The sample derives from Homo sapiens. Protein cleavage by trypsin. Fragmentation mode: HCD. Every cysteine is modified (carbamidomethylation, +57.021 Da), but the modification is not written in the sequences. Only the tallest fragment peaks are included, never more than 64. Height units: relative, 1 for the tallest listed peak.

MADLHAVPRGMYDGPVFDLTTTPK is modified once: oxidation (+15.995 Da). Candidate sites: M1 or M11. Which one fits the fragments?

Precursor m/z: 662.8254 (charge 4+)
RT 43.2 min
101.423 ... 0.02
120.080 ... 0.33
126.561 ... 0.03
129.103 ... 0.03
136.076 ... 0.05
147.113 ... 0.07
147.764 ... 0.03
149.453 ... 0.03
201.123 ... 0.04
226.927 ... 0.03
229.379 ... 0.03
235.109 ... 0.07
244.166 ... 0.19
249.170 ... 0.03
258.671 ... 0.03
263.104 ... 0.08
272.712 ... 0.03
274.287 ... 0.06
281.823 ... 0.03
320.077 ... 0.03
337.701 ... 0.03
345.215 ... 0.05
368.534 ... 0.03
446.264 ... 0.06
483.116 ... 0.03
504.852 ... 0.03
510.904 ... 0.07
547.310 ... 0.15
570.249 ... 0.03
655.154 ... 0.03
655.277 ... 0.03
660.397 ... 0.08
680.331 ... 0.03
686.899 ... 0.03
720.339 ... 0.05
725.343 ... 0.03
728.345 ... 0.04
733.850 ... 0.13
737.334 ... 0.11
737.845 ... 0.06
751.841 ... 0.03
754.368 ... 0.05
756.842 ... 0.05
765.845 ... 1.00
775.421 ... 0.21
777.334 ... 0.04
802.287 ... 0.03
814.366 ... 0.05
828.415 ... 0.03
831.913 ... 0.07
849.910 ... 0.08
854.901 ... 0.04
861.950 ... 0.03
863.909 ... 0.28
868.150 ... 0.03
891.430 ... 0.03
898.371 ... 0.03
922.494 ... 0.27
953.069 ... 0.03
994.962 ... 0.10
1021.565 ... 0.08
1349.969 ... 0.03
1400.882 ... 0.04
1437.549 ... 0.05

Localized to M1: M[+15.9949]ADLHAVPRGMYDGPVFDLTTTPK. b6+ at 655.277 and b7+ at 754.368: consistent with M1, not with M11.

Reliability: probable
Alternative assignments: MADLHAVPRGM[+15.9949]YDGPVFDLTTTPK [unlikely]
Fragment annotation (best match): 120.080 = imm. F, 129.103 = y1-H2O+, 136.076 = imm. Y, 147.113 = y1+, 235.109 = internal FD-CO, 244.166 = y2+, 263.104 = internal FD, 345.215 = y3+, 446.264 = y4+, 510.904 = b14+++, 547.310 = y5+, 655.277 = b6+, 660.397 = y6+, 737.334 = b13++, 754.368 = b7+, 756.842 = b14-H2O++, 765.845 = b14++, 775.421 = y7+, 814.366 = b15++, 854.901 = b16-H2O++, 863.909 = b16++, 922.494 = y8+, 994.962 = b18++, 1021.565 = y9+